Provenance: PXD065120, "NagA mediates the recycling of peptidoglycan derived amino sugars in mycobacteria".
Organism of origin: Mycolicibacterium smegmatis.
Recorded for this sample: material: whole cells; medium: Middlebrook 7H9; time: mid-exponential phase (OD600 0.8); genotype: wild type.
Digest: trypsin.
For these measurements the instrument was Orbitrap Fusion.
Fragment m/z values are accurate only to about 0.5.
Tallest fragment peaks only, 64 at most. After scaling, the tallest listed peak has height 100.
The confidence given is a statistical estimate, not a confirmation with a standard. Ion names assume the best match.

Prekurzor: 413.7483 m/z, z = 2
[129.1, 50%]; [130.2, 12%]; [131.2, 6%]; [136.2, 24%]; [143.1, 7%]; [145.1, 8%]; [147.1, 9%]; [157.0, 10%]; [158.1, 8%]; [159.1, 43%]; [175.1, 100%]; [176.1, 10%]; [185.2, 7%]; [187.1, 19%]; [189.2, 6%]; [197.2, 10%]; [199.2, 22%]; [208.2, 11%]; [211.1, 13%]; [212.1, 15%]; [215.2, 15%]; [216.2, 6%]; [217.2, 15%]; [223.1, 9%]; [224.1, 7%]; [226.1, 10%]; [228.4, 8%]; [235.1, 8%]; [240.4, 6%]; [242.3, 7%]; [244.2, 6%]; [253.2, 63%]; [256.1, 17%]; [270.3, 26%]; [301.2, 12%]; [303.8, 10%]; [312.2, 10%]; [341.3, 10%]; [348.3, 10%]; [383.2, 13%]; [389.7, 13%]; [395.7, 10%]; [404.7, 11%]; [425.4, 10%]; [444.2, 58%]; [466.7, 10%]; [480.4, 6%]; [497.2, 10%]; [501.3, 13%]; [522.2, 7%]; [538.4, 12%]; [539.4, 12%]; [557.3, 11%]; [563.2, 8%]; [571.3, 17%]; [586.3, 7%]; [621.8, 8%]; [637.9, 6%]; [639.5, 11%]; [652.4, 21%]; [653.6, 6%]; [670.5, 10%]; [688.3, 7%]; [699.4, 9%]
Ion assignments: 175.1 (y(1)); 253.2 (b(2)-17); 444.2 (y(4)); 270.3 (b(2)); 652.4 (b(6)); 383.2 (b(3)); 404.7 (precursor-18^2); 557.3 (y(5)); 242.3 (a(2)); 653.6 (b(6)+i); 480.4 (b(4))
Sequence: LRIPGDR [0.60]; something else [0.40]
Precursor neutral mass: 825.482 Da